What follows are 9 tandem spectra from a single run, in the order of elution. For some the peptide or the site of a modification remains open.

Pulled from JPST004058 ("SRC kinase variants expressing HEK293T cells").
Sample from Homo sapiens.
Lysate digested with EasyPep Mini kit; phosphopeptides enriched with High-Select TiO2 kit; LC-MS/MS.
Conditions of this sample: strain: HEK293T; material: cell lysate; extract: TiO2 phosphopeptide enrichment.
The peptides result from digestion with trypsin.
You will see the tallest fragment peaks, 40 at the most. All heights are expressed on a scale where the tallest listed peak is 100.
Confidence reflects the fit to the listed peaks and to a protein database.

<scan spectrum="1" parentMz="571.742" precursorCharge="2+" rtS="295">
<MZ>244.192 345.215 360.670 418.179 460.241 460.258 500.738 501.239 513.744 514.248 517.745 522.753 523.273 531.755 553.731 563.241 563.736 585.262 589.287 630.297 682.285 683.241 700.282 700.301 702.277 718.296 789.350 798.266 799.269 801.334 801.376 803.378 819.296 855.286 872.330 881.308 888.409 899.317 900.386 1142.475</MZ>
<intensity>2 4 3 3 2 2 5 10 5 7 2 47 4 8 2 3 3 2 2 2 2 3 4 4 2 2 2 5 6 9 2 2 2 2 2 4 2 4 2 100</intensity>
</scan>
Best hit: RTS(ph)EEDTPK - 0.55 or RT(ph)SEEDTPK - 0.45
Same sequence; the site is what is uncertain.
Peak assignments (best match): 345.215 -> y3; 460.241 -> y4; 522.753 -> p-H3PO4++; 585.262 -> b5-H3PO4; 589.287 -> y5; 683.241 -> b5; 798.266 -> b6; 801.334 -> b7-H3PO4; 881.308 -> b7-H2O; 899.317 -> b7; 1142.475 -> p

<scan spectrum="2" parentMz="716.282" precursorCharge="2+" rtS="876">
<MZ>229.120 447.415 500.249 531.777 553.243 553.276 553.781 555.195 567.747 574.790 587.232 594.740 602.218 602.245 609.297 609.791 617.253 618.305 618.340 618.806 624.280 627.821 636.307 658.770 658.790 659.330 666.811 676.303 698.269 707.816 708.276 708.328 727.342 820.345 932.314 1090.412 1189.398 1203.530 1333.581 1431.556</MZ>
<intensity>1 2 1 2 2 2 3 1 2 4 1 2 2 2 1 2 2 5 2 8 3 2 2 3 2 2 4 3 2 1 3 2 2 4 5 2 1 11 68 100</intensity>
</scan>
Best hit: DLDRPES(ph)QS(ph)PK - 0.90
Calculated mass: 1430.5480 Da
Peak assignments: 229.120 -> b2; 500.249 -> b4; 553.243 -> y9-H3PO4++; 602.218 -> y9++; 609.791 -> y10-H3PO4++; 658.770 -> y10++; 708.328 -> b6-H2O; 932.314 -> y7; 1090.412 -> b9-H3PO4; 1431.556 -> p

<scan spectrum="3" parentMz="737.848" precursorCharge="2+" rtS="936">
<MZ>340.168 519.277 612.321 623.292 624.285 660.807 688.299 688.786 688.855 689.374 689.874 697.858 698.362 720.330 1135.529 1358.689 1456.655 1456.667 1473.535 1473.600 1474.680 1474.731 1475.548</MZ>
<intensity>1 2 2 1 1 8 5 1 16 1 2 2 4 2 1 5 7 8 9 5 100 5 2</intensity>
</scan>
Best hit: GPGQPSS(ph)PQRLDR - 0.40 or GPGQPS(ph)SPQRLDR - 0.20
Same sequence; the site is what is uncertain.
Peak assignments (best match): 340.168 -> b4; 519.277 -> y9-H3PO4++; 623.292 -> y10-H2O++; 660.807 -> y11++; 688.855 -> p-H3PO4++; 1135.529 -> y9; 1474.680 -> p

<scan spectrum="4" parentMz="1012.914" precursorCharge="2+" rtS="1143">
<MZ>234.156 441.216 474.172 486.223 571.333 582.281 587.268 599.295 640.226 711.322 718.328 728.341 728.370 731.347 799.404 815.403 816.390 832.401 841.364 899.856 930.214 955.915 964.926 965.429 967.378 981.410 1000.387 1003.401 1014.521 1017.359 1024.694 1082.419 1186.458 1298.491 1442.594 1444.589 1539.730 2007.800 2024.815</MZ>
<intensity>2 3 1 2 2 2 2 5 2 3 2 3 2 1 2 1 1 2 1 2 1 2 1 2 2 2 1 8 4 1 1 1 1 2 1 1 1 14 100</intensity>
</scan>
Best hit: INEELESQY(ph)QQSM(ox)DSK - 0.55 or INEELES(ph)QYQQSM(ox)DSK - 0.20 or INEELESQYQQSM(ox)DS(ph)K - 0.10 or INEELESQYQQS(ph)M(ox)DSK - 0.05
Same sequence; the site is what is uncertain.
Peak assignments (best match): 486.223 -> b4; 582.281 -> b5-NH3; 599.295 -> b5; 640.226 -> y10-H2O++; 711.322 -> b6-NH3; 728.341 -> b6; 1186.458 -> b9; 1442.594 -> b11; 2024.815 -> p

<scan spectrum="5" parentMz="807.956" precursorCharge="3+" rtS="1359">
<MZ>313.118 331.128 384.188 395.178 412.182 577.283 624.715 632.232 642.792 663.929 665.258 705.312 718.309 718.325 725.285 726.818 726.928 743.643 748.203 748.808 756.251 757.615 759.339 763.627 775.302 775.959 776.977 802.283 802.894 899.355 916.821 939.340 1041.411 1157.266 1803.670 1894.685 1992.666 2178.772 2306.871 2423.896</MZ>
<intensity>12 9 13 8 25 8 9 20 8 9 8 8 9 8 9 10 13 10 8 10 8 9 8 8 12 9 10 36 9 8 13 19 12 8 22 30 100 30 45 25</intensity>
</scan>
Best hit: ENSVC(cam)S(ph)DTS(ph)ESSAAEFDDRR - 0.40 or ENSVC(cam)S(ph)DTSESS(ph)AAEFDDRR - 0.25 or ENSVC(cam)S(ph)DTSES(ph)SAAEFDDRR - 0.25
Same sequence; the site is what is uncertain.
Peak assignments (best match): 331.128 -> b3; 412.182 -> b4-H2O; 725.285 -> y12++; 726.818 -> y13-H3PO4++; 726.928 -> y18+++; 775.302 -> p-H3PO4+++; 802.283 -> p-NH3+++; 916.821 -> y15++; 1894.685 -> y16-H3PO4; 1992.666 -> y16; 2178.772 -> y18

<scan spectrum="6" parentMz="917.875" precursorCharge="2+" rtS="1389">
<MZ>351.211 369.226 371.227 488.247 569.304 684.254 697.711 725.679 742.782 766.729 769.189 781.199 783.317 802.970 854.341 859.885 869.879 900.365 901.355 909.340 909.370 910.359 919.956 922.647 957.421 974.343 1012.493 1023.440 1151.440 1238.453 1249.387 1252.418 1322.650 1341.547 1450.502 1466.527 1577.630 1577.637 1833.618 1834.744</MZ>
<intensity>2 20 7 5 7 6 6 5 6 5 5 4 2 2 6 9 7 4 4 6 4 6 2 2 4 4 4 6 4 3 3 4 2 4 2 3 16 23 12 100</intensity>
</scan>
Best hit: QEPIES(ph)DEEEAEPPR - 0.90
Calculated mass: 1833.7306 Da
Peak assignments: 351.211 -> y3-H2O; 369.226 -> y3; 569.304 -> y5; 684.254 -> y11++; 909.370 -> p-NH3++; 1238.453 -> y10; 1466.527 -> b12; 1577.637 -> y13; 1834.744 -> p

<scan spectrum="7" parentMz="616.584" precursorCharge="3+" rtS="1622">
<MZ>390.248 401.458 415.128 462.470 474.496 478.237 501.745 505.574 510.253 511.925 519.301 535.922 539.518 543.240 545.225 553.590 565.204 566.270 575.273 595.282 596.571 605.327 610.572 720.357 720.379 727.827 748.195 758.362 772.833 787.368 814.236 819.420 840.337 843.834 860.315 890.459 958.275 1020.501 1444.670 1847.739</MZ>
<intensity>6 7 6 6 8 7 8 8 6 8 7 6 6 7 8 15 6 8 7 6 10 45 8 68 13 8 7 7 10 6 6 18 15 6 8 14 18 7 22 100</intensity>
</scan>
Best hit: SGC(cam)S(ph)DLEEAVDSGADKK - 0.45 or S(ph)GC(cam)SDLEEAVDSGADKK - 0.45
Same sequence; the site is what is uncertain.
Peak assignments (best match): 501.745 -> y10-NH3++; 510.253 -> y10++; 605.327 -> y6; 720.357 -> y7; 819.420 -> y8; 843.834 -> y15-NH3++; 860.315 -> b8-H3PO4; 890.459 -> y9; 958.275 -> b8; 1847.739 -> p

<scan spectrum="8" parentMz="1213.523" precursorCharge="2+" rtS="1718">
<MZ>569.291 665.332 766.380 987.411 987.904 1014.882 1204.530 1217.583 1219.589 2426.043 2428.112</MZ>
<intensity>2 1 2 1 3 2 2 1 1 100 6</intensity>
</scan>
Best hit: HGDEIITS(ph)TTSNYETQTFSSK - 0.20 or HGDEIITSTTS(ph)NYETQTFSSK - 0.15 or HGDEIITST(ph)TSNYETQTFSSK - 0.10 or HGDEIITSTT(ph)SNYETQTFSSK - 0.05
Same sequence; the site is what is uncertain.
Peak assignments (best match): 569.291 -> y5; 665.332 -> b6; 766.380 -> b7; 1204.530 -> y10; 2426.043 -> p

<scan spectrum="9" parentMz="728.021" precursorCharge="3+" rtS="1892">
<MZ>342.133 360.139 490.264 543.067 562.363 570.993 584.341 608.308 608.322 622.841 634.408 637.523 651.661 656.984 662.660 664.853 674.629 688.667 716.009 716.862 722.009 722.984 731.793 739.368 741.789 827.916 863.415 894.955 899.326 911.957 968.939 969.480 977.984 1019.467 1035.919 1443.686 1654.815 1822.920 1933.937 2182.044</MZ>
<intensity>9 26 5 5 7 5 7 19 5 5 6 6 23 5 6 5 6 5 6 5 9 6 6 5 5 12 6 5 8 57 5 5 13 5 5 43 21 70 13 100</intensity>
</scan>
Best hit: TEEPAPIPISHSATS(ph)PPGSVK - 0.65 or TEEPAPIPISHSAT(ph)SPPGSVK - 0.15
Same sequence; the site is what is uncertain.
Peak assignments (best match): 342.133 -> b3-H2O; 360.139 -> b3; 584.341 -> y6; 608.308 -> y18+++; 722.009 -> p-H2O+++; 827.916 -> y16++; 911.957 -> y18++; 968.939 -> b19++; 969.480 -> b20-H3PO4++; 1654.815 -> y16; 1822.920 -> y18; 1933.937 -> y19-H2O; 2182.044 -> p